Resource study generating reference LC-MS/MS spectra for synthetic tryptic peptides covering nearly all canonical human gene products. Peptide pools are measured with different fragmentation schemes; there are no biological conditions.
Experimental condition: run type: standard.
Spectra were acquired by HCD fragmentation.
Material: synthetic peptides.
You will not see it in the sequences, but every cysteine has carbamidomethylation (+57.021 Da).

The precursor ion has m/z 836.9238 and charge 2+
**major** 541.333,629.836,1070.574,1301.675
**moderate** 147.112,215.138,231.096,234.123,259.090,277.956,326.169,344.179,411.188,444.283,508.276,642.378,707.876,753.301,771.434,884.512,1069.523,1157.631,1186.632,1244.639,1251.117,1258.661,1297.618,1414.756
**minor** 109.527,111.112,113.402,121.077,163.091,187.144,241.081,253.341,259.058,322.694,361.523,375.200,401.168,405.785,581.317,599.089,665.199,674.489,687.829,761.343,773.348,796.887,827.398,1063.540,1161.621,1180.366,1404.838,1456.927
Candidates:
1. EEIGSSWIETPPSIK, confident
PTMs: none
Elemental formula: C75H117N17O26
Intensity explained: 55%
Cleavages seen: 11 of 14
Observed mass: 1671.833 Da
Residues the ladder does not order: P12-I14
Fragment assignments:
147.112,y1
231.096,a2
241.081,b2-H2O
259.090,b2
344.179,a3
411.188,b4-H2O
444.283,y4
541.333,y5
642.378,y6
707.876,y13²⁺
771.434,y7
884.512,y8
1070.574,y9
1157.631,y10
1244.639,y11
1301.675,y12
1414.756,y13